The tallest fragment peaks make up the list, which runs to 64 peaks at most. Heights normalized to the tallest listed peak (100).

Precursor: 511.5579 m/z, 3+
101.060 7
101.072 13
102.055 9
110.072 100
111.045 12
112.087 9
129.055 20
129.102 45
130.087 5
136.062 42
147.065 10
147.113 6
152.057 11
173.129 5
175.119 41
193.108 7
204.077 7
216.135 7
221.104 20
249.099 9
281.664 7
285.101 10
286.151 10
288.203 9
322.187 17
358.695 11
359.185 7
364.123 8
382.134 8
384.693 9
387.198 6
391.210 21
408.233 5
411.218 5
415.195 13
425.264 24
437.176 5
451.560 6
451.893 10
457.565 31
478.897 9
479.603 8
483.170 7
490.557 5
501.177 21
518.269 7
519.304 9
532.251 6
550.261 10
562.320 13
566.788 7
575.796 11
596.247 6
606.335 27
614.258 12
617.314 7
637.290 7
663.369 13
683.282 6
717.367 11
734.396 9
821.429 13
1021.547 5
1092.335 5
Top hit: HM[+15.9949]ESLSQSKS[+79.9663]FR 95%
PTMs: oxidation on M2 and phosphorylation on S10 | Monoisotopic mass: 1531.6490 Da | Intensity explained: 50% | Bond coverage: 5 of 11 | Organism: Homo sapiens | Precursor neutral mass: 1531.652 Da | Residues the ladder does not order: H1-M2, E3-S4, S6-S10
Peak assignments: y1 175.12, y2 322.19, b2 285.10, b4 501.18, b5 614.26, y3-H3PO4 391.21, y4-H3PO4 519.30, y5-H3PO4 606.34, y6-H3PO4 734.40, y7-H3PO4 821.43, y7-H3PO4 2+ 411.22, y9-H3PO4 1021.55, y10-H3PO4 2+ 575.80, b2-CH4SO 221.10, b4-CH4SO 437.18, b4-H2O 483.17, b5-CH4SO 550.26, b5-H2O 596.25, b6-CH4SO 637.29, b6-H2O 683.28, parent-H3PO4 3+ 478.90, internal SK 216.14, internal M[+15.9949]ES 364.12, immonium Q 101.07, immonium E 102.06, immonium H 110.07, immonium R-NH3 112.09

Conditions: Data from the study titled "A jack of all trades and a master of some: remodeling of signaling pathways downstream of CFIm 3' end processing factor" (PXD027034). The origin of the sample is Homo sapiens. Recorded for this sample: material: cultured cells (cell line). The mass spectrometer was Q Exactive HF.